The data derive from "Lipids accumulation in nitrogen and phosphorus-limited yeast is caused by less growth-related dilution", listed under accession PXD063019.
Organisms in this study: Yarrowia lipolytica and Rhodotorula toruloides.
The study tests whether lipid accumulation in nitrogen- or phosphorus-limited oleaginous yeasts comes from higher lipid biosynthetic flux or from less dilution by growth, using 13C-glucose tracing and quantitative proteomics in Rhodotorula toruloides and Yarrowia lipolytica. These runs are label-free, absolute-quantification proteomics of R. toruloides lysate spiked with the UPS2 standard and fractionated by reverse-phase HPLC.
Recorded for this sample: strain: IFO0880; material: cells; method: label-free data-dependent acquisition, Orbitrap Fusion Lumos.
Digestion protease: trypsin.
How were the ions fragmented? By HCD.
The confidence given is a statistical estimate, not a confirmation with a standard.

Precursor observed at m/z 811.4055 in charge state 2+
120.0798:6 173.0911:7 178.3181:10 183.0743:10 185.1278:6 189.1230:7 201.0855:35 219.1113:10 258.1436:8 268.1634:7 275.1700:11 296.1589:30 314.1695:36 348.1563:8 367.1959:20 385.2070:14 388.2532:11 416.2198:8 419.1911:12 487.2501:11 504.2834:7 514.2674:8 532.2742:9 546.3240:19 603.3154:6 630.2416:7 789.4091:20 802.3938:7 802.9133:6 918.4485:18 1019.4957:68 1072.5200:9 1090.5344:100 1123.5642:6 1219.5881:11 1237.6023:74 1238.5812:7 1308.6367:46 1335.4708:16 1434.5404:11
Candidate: EALAFATENESAIQK [0.99]
Monoisotopic mass: 1620.7995 Da; Precursor error: -1.9 ppm; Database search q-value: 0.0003; Measured neutral mass: 1620.796 Da; Order taken from the database: E1-A2, N9-E10, S11-A12, Q14-K15
Peak identities: 120.08 (imm. F), 173.09 (a2), 183.07 (b2-H2O), 185.13 (int. AL), 201.09 (b2), 219.11 (int. AF), 258.14 (y2-NH3), 275.17 (y2), 296.16 (b3-H2O), 314.17 (b3), 367.20 (b4-H2O), 385.21 (b4), 388.25 (y3), 514.27 (b5-H2O), 532.27 (b5), 546.32 (y5), 603.32 (b6), 789.41 (y7), 802.39 (parent-H2O 2+), 918.45 (y8), 1019.50 (y9), 1072.52 (y10-H2O), 1090.53 (y10), 1219.59 (y11-H2O), 1237.60 (y11), 1308.64 (y12)